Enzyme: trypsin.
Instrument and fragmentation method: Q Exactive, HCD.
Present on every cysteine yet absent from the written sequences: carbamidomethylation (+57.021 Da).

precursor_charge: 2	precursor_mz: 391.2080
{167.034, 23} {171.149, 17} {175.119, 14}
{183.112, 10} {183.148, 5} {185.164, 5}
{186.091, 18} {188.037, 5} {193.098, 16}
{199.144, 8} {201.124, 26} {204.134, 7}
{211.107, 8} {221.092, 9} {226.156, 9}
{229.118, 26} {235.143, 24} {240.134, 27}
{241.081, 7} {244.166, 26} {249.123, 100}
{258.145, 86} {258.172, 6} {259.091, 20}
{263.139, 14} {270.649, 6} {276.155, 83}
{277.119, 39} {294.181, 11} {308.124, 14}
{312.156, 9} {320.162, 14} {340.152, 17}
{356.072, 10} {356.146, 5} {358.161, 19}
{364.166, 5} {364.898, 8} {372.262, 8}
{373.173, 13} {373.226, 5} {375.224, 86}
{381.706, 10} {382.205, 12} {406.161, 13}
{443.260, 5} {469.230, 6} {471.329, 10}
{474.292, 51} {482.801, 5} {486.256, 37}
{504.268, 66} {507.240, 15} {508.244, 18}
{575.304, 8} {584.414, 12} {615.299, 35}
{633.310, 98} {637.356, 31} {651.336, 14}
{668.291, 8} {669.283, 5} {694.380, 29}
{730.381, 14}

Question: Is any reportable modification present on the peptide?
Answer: Modifications to report: none.

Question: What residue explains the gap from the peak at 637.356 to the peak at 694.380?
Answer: Delta = 57.024; match: glycine (G) (residue mass 57.021).

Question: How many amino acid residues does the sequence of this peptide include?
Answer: 7 residues long.

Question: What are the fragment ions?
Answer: 375.224 [y3]; 258.145 [y2-H2O]; 276.155 [y2]; 474.292 [y4]; 637.356 [y5]; 694.380 [y6]; 308.124 [b3]; 320.162 [internal GYV]; 382.205 [p-H2O²⁺]

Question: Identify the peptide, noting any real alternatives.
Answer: SGYVVEK [almost certain, 99%]
Probable co-eluting peptide: KVNTM(+15.99)IVKPK, 3+, precursor 391.91. Ions: 244.166 [y2]; 372.262 [y3]; 443.260 [b4]; 471.329 [y4]; 584.414 [y5]